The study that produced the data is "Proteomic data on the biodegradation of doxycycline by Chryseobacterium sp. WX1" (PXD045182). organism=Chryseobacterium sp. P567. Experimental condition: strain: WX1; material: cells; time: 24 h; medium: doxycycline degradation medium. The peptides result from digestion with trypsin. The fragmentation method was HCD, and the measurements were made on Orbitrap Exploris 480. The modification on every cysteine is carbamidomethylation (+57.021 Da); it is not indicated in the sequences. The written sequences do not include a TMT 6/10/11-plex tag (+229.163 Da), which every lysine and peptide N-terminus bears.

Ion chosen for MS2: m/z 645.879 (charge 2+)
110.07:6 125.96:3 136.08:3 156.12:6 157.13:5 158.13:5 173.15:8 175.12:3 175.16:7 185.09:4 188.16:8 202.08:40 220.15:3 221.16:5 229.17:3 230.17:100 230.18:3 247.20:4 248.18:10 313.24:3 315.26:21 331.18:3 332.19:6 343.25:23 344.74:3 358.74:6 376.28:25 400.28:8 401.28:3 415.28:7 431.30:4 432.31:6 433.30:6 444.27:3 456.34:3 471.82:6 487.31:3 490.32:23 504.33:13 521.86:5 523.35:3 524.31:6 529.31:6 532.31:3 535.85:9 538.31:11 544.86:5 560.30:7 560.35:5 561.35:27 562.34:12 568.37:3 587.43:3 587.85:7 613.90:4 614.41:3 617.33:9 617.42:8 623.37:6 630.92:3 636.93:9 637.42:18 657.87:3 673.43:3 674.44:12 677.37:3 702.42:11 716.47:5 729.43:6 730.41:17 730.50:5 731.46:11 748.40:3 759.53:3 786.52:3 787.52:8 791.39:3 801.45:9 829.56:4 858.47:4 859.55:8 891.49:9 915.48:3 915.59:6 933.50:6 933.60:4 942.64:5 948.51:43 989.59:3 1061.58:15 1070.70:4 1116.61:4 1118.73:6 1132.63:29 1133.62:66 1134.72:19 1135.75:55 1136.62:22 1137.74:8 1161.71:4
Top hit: IGCGLAGGK (0.90)
PTMs: only the fixed ones
Cleavages seen: 8 of 8
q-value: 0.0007
Measured neutral mass: 1289.743 Da
Interpreted peaks: cleaved tag at 230.17, a1 at 315.26, b1 at 343.25, y1 at 376.28, b2 at 400.28, y2 at 433.30, y3 at 490.32, a3 at 532.31, b3 at 560.30, y4 at 561.35, b4 at 617.33, y5 at 674.44, a5 at 702.42, b5 at 730.41, y6 at 731.46, b6 at 801.45, b7 at 858.47, y7 at 891.49, b8 at 915.48, y8 at 948.51